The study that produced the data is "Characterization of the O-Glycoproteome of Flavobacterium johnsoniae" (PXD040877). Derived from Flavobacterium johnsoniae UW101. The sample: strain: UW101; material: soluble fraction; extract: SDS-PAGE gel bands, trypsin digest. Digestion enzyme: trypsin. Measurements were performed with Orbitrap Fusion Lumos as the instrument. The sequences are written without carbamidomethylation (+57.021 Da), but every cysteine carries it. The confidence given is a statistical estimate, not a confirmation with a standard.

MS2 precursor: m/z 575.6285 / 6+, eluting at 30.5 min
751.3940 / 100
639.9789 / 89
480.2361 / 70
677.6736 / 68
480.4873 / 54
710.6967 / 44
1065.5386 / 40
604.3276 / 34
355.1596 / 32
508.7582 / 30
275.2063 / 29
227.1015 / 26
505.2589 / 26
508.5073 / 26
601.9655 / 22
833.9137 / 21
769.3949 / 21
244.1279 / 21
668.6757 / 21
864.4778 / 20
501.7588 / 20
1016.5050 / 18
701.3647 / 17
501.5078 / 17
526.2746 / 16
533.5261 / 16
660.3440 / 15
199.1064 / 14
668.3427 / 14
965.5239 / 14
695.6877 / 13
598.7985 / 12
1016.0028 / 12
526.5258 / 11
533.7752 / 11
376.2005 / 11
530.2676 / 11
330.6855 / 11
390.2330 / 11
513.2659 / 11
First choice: RKPNANSYQHLIDEHNLVPEQTLFVDDKK (0.99)
Mods: none | Theoretical neutral mass: 3447.7535 Da | Error: -7.6 ppm | Bond coverage: 15 of 28 | Organism: Flavobacterium johnsoniae | Measured neutral mass: 3447.727 Da | Order not fixed by the main ion series: R1-Q9, L11-D13, P19-Q21
What each peak is:
751.3940 / 100 [y6]
639.9789 / 89 [b16^3+]
480.2361 / 70 [unknown]
677.6736 / 68 [b17^3+]
480.4873 / 54 [unknown]
710.6967 / 44 [b18^3+]
1065.5386 / 40 [b18^2+]
604.3276 / 34 [y5]
355.1596 / 32 [PEQ internal]
508.7582 / 30 [unknown]
275.2063 / 29 [y2]
227.1015 / 26 [PE internal]
505.2589 / 26 [y4]
508.5073 / 26 [unknown]
601.9655 / 22 [b15^3+]
833.9137 / 21 [b14^2+]
769.3949 / 21 [b13^2+]
244.1279 / 21 [y4-H2O^2+]
668.6757 / 21 [unknown]
864.4778 / 20 [y7]
501.7588 / 20 [unknown]
1016.5050 / 18 [b17^2+ isotope]
701.3647 / 17 [y12-NH3^2+]
501.5078 / 17 [unknown]
526.2746 / 16 [unknown]
533.5261 / 16 [unknown]
660.3440 / 15 [y11^2+]
199.1064 / 14 [PE-CO internal]
668.3427 / 14 [unknown]
965.5239 / 14 [y8]
695.6877 / 13 [unknown]
598.7985 / 12 [b10^2+]
1016.0028 / 12 [b17^2+]
526.5258 / 11 [unknown]
533.7752 / 11 [unknown]
376.2005 / 11 [y6^2+]
530.2676 / 11 [b9^2+]
330.6855 / 11 [unknown]
390.2330 / 11 [y3]
513.2659 / 11 [b13^3+]